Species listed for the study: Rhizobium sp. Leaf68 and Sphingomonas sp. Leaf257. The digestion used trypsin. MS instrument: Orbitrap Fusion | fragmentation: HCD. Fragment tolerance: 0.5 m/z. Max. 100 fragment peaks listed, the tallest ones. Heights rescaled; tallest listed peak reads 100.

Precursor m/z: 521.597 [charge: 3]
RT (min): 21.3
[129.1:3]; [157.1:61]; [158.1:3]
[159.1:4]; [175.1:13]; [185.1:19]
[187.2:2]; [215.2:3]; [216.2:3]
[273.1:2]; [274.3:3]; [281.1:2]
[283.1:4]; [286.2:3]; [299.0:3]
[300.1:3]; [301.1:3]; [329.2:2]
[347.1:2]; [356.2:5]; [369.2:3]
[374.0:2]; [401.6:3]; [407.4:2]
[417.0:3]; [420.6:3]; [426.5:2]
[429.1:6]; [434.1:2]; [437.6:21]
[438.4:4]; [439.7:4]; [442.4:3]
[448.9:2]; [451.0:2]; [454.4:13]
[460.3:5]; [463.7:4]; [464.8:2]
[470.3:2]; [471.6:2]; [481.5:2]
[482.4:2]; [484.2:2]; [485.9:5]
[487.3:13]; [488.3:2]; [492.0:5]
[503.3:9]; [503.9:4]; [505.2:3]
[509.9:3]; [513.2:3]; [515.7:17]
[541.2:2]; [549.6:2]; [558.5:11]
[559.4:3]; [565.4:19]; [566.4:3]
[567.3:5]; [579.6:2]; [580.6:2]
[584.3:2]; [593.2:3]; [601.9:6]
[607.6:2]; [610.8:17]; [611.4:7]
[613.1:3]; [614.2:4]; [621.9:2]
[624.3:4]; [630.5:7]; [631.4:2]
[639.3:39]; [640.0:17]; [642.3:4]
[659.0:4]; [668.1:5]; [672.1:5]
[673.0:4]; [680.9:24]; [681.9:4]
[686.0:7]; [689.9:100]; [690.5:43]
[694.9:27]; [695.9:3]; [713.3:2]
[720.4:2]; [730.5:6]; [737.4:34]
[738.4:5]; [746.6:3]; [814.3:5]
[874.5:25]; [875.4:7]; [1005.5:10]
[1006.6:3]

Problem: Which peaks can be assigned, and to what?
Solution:
y1: 175.1
y2: 274.3
y4: 565.4
y6: 737.4
y7: 874.5
y7²⁺: 437.6
y8: 1005.5
y8²⁺: 503.3
y9²⁺: 567.3
y10²⁺: 610.8
y11²⁺: 639.3
y12²⁺: 689.9
b2: 185.1
b3: 286.2
b13²⁺: 694.9
y9-H2O²⁺: 558.5
y12-H2O²⁺: 680.9
a2 or y1-H2O: 157.1
p-H2O³⁺: 515.7
y4+i: 566.4
y6+i: 738.4
y7+i: 875.4
y8+i: 1006.6

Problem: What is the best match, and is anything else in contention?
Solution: ALTGSQMHGDKYVR, probability 99%